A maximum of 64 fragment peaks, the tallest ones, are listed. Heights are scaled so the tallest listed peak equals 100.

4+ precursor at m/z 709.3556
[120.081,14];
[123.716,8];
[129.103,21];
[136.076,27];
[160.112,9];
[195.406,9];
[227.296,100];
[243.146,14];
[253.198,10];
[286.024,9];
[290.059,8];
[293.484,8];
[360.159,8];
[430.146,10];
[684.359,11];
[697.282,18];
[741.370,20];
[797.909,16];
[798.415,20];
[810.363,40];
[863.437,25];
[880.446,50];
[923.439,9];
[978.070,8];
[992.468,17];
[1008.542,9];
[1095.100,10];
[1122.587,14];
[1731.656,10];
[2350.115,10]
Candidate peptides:
- IEDHSDIISVMLDMINKPTEVGSYK | 90%
Modified residues: none | Theoretical neutral mass: 2833.3878 Da | Precursor error: +1.9 ppm | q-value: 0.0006 | Neutral mass: 2833.393 Da | Residues whose order the peaks leave open: I1-D6, S9-V10, D13-I15, P18-K25
Labelled peaks: y1-H2O (129.103); Imm-Y (136.076); int(NK) (243.146); int(MLD) (360.159); b6 (697.282); y13++ (741.370); y14++ (797.909); y14++ isotope (798.415); b7 (810.363); y15++ (863.437); y8 (880.446); b8 (923.439); b9-H2O (992.468); y9 (1008.542); y10 (1122.587)

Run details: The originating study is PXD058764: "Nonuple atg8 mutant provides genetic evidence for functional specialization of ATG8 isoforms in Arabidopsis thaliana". Biological source: Arabidopsis thaliana. Proteolysis was carried out with trypsin. For these measurements the instrument was Orbitrap Exploris 480 and fragmentation was done by HCD.